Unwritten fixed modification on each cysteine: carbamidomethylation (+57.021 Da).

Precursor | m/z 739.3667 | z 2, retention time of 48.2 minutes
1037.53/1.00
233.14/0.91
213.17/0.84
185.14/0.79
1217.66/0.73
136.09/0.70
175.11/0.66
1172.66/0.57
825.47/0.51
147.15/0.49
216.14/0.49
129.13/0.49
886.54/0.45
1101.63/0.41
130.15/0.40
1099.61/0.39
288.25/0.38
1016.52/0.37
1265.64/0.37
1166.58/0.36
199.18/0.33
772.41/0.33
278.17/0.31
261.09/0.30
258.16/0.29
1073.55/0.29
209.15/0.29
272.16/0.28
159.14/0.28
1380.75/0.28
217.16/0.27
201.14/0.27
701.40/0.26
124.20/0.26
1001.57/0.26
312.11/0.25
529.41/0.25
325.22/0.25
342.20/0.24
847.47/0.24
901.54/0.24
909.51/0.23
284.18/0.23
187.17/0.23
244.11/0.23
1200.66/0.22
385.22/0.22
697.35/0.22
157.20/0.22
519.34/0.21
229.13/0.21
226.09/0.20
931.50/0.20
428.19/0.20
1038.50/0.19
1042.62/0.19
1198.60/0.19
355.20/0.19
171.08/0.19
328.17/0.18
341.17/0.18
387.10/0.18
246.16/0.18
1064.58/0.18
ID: PYSEDTQQQIIR
Assignment confidence: 95%
Chemical formula: C63H100N18O23 | Precursor error: -1.4 ppm | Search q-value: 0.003
Annotation: 175.11: y1 +R, 288.25: y2 +I, 529.41: y4 +QI, 886.54: y7 +TQQ, 1001.57: y8 +D, 1217.66: y10 +SE, 1380.75: y11 +Y, 261.09: b2 +PY, 157.20: y1-H2O, 1200.66: y10-NH3, 244.11: b2-NH3, 931.50: b8-H2O, 233.14: a2, 136.09: imm Y

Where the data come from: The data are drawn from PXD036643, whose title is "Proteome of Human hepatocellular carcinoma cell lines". Sample from Homo sapiens. Conditions of this sample: run type: fraction series; strain: HCCLM3; material: cultured cells; health: hepatocellular carcinoma; medium: DMEM with 10% fetal bovine serum; extract: whole-cell lysate tryptic peptides, high-pH reversed-phase fractionated; fraction: 3. Proteolysis: trypsin. Tandem mass spectra were obtained on Q Exactive HF by means of HCD fragmentation. Fragment tolerance: 0.5 m/z.